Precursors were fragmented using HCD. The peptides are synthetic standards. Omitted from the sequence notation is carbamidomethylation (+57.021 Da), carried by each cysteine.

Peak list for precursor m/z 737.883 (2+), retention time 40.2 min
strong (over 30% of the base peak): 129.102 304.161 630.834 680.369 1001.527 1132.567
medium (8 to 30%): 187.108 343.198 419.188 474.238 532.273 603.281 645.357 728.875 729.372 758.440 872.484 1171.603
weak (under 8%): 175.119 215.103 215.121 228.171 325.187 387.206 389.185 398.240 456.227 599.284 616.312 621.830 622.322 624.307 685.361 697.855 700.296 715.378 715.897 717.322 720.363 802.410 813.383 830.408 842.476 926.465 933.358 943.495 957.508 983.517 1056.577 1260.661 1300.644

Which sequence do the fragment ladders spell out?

The uncharged mass of the precursor at m/z 737.883 (2+) is 1473.751 Da.

y series, C-terminal residue first, counted from water plus a proton (19.018):
y1 175.119: +156.101 = R
y2 304.161: +129.042 = E
y3 419.188: +115.027 = D
y4 532.273: +113.085 = L/I
y5 645.357: +113.084 = L/I
y6 758.440: +113.083 = L/I
y7 872.484: +114.044 = N
y8 1001.527: +129.043 = E
y9 1132.567: +131.040 = M
y10 1260.661: +128.094 = K
Delta mass, final y ion to intact peptide (MH+): 214.10 = a gap, perhaps D + V

b ions: N-terminus first, starting mass one proton (1.007):
b2 215.103: +214.096 = a gap, perhaps D + V
b3 343.198: +128.095 = K
b4 474.238: +131.040 = M
b5 603.281: +129.043 = E
b6 717.322: +114.041 = N
b7 830.408: +113.086 = L/I
b8 943.495: +113.087 = L/I
b9 1056.577: +113.082 = L/I
b10 1171.603: +115.026 = D
b11 1300.644: +129.041 = E
The whole peptide (MH+ - H2O) lies 156.10 above the last b ion, matching R

So far the sequence reads {214.096}KMENLLLDER, with masses in place of the unread parts. L = Leu or Ile.

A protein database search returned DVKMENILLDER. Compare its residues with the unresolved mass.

214.096 = DV (calculated 214.095)
The whole peptide comes to 1473.750 Da, against 1473.751 measured.

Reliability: 99%
Labelled peaks: y1 = 175.119, a2 = 187.108, b2 = 215.103, int VK = 228.171, y2 = 304.161, b3-18 = 325.187, b3 = 343.198, int KME = 389.185, y3 = 419.188, b4-18 = 456.227, b4 = 474.238, y4 = 532.273, b5 = 603.281, y10-18^2+ = 621.830, y10-17^2+ = 622.322, y10^2+ = 630.834, y5 = 645.357, y11^2+ = 680.369, b6-17 = 700.296, b6 = 717.322, precursor-18^2+ = 728.875, precursor-17^2+ = 729.372, y6 = 758.440, a7 = 802.410, b7-17 = 813.383, b7 = 830.408, y7 = 872.484, b8-17 = 926.465, b8 = 943.495, y8-18 = 983.517, y8 = 1001.527, b9 = 1056.577, y9 = 1132.567, b10 = 1171.603, y10 = 1260.661, b11 = 1300.644